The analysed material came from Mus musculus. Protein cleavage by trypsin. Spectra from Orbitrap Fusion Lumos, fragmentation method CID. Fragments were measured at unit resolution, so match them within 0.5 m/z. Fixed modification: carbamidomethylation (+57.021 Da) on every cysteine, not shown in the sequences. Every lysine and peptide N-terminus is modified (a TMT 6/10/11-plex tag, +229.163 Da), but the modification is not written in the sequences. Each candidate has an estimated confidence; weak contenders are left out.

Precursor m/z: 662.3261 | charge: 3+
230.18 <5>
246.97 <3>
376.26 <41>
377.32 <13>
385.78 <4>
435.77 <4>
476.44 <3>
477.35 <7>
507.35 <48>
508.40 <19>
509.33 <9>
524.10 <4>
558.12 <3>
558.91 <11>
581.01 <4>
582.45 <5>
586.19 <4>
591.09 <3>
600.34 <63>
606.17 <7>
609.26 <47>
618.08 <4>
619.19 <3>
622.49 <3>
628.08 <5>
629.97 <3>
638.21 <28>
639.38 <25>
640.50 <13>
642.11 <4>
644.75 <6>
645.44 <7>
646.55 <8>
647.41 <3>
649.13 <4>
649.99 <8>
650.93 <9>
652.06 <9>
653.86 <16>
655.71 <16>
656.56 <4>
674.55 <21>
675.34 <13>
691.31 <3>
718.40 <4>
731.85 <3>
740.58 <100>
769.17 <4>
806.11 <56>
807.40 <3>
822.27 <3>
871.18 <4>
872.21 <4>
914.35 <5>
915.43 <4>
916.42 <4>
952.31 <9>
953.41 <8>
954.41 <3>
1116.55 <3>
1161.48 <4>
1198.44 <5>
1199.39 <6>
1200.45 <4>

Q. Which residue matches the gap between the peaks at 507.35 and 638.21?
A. The peaks are 130.86 apart, matching methionine (M) with residue mass 131.04.

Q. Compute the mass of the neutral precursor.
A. First m/z − 1.00728, then × 3: 1983.956 Da.

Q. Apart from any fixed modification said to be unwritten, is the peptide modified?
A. No, nothing to report.

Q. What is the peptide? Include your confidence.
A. AYPEDFYTMMMK
Est. probability: 0.99

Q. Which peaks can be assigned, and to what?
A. 376.26 y1+; 377.32 y1+ 13C; 435.77 y5++; 507.35 y2+; 508.40 y2+ 13C; 609.26 b8++; 638.21 y3+; 674.55 b9++; 952.31 b6+

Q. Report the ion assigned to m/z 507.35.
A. Peak at m/z 507.35, assigned y2+: the last 2 residues (MK), charge 1+.

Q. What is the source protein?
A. Peroxisomal sarcosine oxidase (Pipox, Q9D826), residues 58 to 69.